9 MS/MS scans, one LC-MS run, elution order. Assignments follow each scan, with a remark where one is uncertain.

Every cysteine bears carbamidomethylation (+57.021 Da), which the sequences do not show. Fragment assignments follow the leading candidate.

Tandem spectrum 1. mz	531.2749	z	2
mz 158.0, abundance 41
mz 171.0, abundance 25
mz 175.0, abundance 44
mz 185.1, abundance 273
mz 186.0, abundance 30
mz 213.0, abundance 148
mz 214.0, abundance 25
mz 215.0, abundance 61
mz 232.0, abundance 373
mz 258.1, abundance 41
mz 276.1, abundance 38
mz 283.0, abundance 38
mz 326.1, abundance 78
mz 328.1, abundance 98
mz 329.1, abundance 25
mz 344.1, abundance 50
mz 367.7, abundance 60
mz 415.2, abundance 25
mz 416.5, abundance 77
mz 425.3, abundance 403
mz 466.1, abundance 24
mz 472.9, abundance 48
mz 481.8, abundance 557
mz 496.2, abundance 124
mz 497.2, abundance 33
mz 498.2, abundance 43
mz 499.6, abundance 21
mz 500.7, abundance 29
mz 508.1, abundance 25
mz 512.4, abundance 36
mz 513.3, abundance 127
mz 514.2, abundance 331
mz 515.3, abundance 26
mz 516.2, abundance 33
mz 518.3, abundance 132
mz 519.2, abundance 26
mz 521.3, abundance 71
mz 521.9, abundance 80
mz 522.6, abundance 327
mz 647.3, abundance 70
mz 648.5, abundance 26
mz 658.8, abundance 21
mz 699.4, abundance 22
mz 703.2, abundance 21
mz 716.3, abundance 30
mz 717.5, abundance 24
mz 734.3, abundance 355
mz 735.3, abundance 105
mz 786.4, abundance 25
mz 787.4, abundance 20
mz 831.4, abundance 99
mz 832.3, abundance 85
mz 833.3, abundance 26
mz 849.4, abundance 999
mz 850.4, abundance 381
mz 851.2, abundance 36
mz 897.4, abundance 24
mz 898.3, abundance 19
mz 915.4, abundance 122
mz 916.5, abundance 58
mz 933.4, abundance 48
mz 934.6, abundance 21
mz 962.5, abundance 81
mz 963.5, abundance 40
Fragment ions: {"276.1": "y2", "518.3": "y4", "647.3": "y5", "734.3": "y6", "367.7": "y6(2+)", "849.4": "y7", "425.3": "y7(2+)", "962.5": "y8", "481.8": "y8(2+)", "213.0": "b2", "328.1": "b3", "415.2": "b4", "786.4": "b7", "915.4": "b8", "258.1": "y2-18", "716.3": "y6-18", "831.4": "y7-18", "897.4": "b8-18", "185.1": "a2", "516.2": "a5", "522.6": "prec-18(2+)", "519.2": "y4 M+1", "648.5": "y5 M+1", "735.3": "y6 M+1", "850.4": "y7 M+1", "916.5": "b8 M+1", "963.5": "y8 M+1"}
Top candidate: VLDSENKEK (0.90)
Formula: C44H76N12O18
Theoretical neutral mass: 1060.5401 Da
Protein: Arginine--tRNA ligase (argS, A0A7W0BZG5)

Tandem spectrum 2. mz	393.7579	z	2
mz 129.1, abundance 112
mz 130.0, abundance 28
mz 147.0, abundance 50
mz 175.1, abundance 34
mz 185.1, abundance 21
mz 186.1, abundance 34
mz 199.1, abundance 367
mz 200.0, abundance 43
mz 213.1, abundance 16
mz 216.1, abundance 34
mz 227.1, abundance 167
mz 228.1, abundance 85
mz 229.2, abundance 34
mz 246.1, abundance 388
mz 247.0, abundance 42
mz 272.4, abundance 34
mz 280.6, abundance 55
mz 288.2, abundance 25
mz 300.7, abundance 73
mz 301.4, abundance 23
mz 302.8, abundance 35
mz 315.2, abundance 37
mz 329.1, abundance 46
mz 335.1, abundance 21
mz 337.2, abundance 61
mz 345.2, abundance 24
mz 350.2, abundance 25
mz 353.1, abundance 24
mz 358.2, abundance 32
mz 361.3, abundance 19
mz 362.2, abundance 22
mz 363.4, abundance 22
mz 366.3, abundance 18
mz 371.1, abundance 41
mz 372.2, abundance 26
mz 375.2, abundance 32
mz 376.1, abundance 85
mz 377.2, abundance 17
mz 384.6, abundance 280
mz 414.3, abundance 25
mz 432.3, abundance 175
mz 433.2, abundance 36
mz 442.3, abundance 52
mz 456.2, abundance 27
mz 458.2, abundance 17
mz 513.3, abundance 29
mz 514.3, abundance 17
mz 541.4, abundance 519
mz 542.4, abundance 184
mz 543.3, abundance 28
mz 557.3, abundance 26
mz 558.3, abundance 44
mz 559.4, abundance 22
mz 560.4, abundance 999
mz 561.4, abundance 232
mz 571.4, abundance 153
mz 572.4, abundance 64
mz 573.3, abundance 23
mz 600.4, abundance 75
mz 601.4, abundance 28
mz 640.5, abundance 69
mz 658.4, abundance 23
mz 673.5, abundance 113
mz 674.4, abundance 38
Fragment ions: {"246.1": "y2", "432.3": "y4", "560.4": "y5", "673.5": "y6", "227.1": "b2", "541.4": "b5", "640.5": "b6", "129.1": "y1-18", "414.3": "y4-18", "199.1": "a2", "384.6": "prec-18(2+)", "433.2": "y4 M+1", "561.4": "y5 M+1", "674.4": "y6 M+1"}
Top candidate: IIKGEVK (0.95)
Formula: C36H67N9O10
Theoretical neutral mass: 785.5011 Da
Protein: Basic membrane protein A (HNR31_003371, A0A7V9Z9M9)

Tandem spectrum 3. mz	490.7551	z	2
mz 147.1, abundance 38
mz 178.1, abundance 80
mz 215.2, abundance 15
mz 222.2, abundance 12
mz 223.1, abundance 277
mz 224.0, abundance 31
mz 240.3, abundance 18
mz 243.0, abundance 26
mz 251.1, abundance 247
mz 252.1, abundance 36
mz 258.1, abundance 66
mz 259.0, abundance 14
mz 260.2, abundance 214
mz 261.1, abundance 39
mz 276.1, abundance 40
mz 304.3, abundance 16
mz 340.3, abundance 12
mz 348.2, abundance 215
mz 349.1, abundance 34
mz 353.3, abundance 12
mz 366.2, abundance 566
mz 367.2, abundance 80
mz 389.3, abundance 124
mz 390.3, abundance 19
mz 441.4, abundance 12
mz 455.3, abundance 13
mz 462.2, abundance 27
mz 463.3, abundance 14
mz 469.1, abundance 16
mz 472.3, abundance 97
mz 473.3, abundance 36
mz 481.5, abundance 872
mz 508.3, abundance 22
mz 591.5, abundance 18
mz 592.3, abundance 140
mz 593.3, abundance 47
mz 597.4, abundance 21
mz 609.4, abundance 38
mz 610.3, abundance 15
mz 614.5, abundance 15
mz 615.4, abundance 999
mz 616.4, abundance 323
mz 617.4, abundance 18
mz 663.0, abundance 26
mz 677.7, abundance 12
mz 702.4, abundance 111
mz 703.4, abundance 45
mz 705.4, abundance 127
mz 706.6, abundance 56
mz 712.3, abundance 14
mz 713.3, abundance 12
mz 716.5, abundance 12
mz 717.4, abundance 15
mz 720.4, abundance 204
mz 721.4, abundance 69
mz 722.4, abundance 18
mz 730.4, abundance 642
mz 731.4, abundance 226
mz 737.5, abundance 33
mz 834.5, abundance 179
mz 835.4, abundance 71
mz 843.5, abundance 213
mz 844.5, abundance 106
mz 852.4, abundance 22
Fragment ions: {"147.1": "y1", "276.1": "y2", "389.3": "y3", "615.4": "y5", "730.4": "y6", "843.5": "y7", "251.1": "b2", "366.2": "b3", "592.3": "b5", "705.4": "b6", "834.5": "b7", "258.1": "y2-18", "597.4": "y5-18", "348.2": "b3-18", "223.1": "a2", "481.5": "prec-18(2+)", "367.2": "b3 M+1", "390.3": "y3 M+1", "593.3": "b5 M+1", "616.4": "y5 M+1", "706.6": "b6 M+1", "731.4": "y6 M+1", "835.4": "b7 M+1", "844.5": "y7 M+1"}
Top candidate: HIDPEIEK (0.98)
Formula: C43H69N11O15
Theoretical neutral mass: 979.4975 Da
Protein: Phosphoenolpyruvate carboxykinase (ATP) (pckA, A0A7V9Z4I8)

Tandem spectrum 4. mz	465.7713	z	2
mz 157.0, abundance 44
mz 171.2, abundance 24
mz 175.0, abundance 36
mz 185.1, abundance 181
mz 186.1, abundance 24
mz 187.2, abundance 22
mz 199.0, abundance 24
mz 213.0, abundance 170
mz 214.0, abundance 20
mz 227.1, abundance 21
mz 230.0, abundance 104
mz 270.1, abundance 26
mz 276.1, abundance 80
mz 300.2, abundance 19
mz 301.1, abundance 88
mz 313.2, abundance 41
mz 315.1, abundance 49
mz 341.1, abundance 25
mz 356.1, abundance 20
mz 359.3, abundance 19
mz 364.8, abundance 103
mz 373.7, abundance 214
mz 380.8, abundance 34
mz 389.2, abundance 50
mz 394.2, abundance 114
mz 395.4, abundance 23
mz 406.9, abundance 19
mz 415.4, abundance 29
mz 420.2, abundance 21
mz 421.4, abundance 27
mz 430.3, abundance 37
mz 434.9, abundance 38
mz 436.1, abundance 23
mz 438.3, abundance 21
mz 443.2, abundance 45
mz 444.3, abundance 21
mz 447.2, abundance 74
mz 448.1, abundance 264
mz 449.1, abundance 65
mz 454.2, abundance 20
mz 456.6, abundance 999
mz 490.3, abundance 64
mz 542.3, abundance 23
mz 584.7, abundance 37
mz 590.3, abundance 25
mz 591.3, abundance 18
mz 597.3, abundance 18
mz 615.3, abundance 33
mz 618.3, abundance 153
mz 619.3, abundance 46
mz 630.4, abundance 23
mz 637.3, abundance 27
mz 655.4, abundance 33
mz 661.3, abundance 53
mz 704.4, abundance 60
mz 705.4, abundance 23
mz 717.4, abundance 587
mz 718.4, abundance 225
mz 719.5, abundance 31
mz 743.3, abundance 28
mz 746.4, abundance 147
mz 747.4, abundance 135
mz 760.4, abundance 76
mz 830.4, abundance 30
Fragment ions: {"175.0": "y1", "276.1": "y2", "389.2": "y3", "490.3": "y4", "618.3": "y5", "746.4": "y6", "373.7": "y6(2+)", "185.1": "b2", "313.2": "b3", "542.3": "b5", "655.4": "b6", "364.8": "y6-18(2+)", "637.3": "b6-18", "456.6": "prec-18(2+)", "619.3": "y5 M+1"}
Top candidate: ALQQTLTR (0.98)
Formula: C39H71N13O13
Theoretical neutral mass: 929.5294 Da
Protein: Multifunctional fusion protein (secF, A0A7W0BWM7)

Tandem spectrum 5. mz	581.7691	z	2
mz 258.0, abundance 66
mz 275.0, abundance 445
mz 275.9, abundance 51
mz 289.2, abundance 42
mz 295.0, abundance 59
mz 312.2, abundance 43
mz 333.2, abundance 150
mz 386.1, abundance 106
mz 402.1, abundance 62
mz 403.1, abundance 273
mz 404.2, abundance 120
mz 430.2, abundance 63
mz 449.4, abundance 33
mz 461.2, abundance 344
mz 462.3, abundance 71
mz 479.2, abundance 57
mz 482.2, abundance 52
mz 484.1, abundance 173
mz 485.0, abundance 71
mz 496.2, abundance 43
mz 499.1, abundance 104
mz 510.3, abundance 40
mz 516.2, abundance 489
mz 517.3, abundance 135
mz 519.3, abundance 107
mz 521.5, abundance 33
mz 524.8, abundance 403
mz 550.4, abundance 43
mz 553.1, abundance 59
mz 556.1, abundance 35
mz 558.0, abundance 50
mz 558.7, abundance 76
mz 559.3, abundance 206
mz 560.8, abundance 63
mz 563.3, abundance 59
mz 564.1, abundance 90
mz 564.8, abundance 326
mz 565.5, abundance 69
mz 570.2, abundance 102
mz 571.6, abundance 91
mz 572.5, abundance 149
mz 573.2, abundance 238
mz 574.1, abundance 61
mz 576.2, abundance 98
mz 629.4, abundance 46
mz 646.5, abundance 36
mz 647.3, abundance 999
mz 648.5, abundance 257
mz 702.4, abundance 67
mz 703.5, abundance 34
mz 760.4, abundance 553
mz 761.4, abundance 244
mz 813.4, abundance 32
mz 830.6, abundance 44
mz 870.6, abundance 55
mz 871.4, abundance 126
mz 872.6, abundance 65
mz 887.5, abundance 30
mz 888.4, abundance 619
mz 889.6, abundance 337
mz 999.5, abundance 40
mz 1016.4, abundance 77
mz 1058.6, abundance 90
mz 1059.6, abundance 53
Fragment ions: no assignments
Top candidate: no reliable match

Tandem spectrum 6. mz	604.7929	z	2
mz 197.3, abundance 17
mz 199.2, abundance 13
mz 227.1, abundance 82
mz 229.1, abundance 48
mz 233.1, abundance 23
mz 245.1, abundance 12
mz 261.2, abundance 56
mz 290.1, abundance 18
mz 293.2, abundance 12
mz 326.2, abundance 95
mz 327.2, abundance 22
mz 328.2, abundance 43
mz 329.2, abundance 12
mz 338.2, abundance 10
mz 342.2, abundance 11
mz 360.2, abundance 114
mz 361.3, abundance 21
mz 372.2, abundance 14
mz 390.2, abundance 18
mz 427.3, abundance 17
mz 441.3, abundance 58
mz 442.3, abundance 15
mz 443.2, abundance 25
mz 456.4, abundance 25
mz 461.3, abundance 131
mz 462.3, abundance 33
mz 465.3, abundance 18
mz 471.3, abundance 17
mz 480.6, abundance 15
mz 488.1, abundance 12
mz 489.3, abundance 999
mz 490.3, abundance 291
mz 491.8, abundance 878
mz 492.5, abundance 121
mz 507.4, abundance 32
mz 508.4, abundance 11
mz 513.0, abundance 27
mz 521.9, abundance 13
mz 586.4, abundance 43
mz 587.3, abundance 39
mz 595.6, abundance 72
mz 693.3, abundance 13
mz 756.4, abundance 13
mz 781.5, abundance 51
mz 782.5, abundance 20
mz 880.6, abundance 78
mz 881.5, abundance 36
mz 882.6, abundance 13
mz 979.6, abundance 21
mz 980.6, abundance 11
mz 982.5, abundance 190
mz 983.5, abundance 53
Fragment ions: {"443.2": "y7(2+)", "982.5": "y8", "491.8": "y8(2+)", "227.1": "b2", "983.5": "y8 M+1"}
Top candidate: LIPEYTSDDR (0.55)

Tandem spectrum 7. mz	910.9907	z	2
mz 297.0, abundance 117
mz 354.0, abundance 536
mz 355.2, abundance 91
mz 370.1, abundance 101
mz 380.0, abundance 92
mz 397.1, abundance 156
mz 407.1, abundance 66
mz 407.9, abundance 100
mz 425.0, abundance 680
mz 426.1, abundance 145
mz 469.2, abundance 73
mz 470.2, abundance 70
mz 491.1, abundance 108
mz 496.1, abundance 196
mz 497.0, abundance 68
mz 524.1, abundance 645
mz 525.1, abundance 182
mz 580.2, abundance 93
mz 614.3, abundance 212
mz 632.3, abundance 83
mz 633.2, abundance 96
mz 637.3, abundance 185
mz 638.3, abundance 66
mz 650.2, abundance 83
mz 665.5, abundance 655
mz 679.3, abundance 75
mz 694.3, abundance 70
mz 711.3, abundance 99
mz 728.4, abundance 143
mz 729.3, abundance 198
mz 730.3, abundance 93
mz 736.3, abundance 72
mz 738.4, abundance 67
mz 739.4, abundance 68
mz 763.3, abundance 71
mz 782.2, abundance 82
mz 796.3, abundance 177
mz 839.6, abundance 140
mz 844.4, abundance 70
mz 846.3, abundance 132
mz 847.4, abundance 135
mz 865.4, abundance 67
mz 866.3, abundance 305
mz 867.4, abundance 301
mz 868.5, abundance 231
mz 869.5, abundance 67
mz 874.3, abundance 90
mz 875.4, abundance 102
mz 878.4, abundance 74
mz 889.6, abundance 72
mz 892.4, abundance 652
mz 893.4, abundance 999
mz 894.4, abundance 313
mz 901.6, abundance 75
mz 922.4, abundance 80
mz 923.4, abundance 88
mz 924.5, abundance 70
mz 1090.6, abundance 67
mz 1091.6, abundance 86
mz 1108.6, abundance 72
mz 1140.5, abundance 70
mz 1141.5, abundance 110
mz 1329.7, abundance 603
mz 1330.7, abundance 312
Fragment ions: no assignments
Top candidate: unknown

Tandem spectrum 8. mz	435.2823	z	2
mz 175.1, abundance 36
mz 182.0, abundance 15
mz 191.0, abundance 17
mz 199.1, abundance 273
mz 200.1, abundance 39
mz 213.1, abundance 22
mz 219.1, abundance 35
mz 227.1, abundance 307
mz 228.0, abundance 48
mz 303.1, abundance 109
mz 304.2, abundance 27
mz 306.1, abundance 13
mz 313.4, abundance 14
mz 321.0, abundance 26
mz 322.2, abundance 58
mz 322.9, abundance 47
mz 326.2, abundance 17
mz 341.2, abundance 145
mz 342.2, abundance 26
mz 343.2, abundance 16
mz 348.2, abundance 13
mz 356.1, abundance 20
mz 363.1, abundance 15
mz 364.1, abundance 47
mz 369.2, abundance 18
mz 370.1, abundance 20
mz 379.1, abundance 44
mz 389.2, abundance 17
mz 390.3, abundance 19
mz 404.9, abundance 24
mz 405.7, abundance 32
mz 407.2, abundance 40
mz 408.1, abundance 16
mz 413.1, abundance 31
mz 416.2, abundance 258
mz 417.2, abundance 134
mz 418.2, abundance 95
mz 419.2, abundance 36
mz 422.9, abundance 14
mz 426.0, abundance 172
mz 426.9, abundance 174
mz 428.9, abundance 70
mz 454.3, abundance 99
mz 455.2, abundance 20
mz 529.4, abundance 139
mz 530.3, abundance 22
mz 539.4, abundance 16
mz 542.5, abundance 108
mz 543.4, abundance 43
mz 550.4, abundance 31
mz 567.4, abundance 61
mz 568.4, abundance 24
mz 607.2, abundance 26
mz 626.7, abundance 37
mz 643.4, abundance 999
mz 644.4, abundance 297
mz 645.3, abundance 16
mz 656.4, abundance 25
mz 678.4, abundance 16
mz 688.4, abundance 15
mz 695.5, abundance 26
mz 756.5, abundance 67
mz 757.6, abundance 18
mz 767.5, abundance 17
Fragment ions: {"175.1": "y1", "303.1": "y2", "643.4": "y5", "322.2": "y5(2+)", "756.5": "y6", "227.1": "b2", "342.2": "b3", "567.4": "b5", "695.5": "b6", "550.4": "b5-17", "199.1": "a2", "568.4": "b5 M+1", "644.4": "y5 M+1", "757.6": "y6 M+1"}
Top candidate: LIDPKKR (0.50)

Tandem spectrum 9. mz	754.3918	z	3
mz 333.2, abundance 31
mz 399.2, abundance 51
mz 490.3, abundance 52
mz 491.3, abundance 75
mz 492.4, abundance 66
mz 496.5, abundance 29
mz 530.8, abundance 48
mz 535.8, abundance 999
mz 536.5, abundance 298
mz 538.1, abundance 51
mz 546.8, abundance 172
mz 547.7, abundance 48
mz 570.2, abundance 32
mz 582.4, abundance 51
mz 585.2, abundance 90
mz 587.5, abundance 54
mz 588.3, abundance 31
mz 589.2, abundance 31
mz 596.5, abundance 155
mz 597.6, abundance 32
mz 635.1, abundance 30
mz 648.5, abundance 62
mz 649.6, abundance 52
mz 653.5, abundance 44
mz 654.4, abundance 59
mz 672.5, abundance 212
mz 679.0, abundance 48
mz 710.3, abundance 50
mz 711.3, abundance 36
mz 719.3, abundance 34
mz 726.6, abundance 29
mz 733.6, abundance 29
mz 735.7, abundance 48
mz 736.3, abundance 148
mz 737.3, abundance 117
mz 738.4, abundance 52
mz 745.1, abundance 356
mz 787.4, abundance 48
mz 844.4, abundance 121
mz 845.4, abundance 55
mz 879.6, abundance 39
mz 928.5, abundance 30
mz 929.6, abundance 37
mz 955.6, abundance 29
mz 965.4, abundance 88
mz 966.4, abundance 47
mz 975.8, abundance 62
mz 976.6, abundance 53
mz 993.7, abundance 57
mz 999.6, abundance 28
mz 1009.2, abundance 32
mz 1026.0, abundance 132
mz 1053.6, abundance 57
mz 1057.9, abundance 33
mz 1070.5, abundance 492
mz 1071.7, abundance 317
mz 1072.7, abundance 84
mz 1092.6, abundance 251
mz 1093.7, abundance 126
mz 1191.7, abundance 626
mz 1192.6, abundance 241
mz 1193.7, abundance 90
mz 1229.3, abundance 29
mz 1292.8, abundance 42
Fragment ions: {"333.2": "y2", "672.5": "y5", "787.4": "y6", "844.4": "y7", "1070.5": "y9", "535.8": "y9(2+)", "585.2": "y10(2+)", "635.1": "y11(2+)", "1092.6": "b10", "546.8": "b10(2+)", "1191.7": "b11", "596.5": "b11(2+)", "654.4": "y5-18", "965.4": "b18(2+) or y17-18(2+)", "845.4": "y7 M+1", "1071.7": "y9 M+1", "1093.7": "b10 M+1", "1192.6": "b11 M+1"}
Top candidate: SLILNSHIDVVPEGDPNQWK (0.90)
Formula: C101H157N27O32
Theoretical neutral mass: 2260.1488 Da
Protein: Acetylornithine deacetylase (HNR31_002249, A0A7V9Z7J8)

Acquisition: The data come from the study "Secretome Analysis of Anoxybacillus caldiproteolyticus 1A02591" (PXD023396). Sample origin: Thermaerobacillus caldiproteolyticus. Culture supernatant after 12 h at 55°C in casein medium; proteins precipitated with TCA/acetone, denatured in guanidine-HCl, reduced, alkylated, trypsin digested, ZipTip C18 desalted; LC-MS/MS on LTQ Orbitrap Elite. The digesting enzyme was trypsin. The fragmentation method was CID, and the measurements were made on LTQ Orbitrap Elite. Fragment tolerance: 0.5 m/z.